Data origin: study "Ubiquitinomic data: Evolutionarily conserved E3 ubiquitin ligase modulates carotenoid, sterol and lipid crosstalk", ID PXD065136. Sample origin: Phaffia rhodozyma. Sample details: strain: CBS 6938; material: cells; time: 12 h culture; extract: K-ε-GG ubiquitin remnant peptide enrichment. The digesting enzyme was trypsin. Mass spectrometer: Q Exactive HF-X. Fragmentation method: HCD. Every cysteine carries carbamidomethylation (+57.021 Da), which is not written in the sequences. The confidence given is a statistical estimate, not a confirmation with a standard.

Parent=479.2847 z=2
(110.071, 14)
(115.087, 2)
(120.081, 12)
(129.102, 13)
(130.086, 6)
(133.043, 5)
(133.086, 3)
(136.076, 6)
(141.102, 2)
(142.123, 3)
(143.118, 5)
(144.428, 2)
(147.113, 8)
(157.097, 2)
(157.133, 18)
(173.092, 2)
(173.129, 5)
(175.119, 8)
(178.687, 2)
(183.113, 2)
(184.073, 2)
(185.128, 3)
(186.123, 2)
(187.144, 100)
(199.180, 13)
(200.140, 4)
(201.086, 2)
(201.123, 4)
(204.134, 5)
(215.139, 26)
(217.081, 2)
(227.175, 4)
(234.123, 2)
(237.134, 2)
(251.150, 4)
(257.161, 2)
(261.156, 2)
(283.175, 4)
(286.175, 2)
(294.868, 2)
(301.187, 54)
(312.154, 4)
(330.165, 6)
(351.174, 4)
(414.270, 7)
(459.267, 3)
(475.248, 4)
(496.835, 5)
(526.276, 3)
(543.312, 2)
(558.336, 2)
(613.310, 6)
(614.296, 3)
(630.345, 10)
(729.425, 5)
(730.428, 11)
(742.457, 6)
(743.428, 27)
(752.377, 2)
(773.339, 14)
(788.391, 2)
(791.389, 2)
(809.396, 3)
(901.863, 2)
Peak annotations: 147.113 [y1] | 204.134 [y2] | 301.187 [y3] | 414.270 [y4] | 543.312 [y5] | 630.345 [y6] | 743.428 [y7] | 215.139 [b2] | 129.102 [y1-H2O] | 130.086 [y1-NH3] | 186.123 [y2-H2O] | 283.175 [y3-H2O] | 187.144 [a2] | 173.129 [int(LS-CO)] | 183.113 [int(LS-H2O)] | 199.180 [int(IL-CO)] | 201.123 [int(LS)] | 217.081 [int(SE)] | 227.175 [int(IL)] | 312.154 [int(LSE-H2O)] | 330.165 [int(LSE)]
Match: TILSELPGK
Reliability: 99%
Modified residues: none | Chemical formula: C43H76N10O14 | Intensity explained: 62% | Bond coverage: 7 of 8 | Organism: Phaffia rhodozyma | Observed mass: 956.555 Da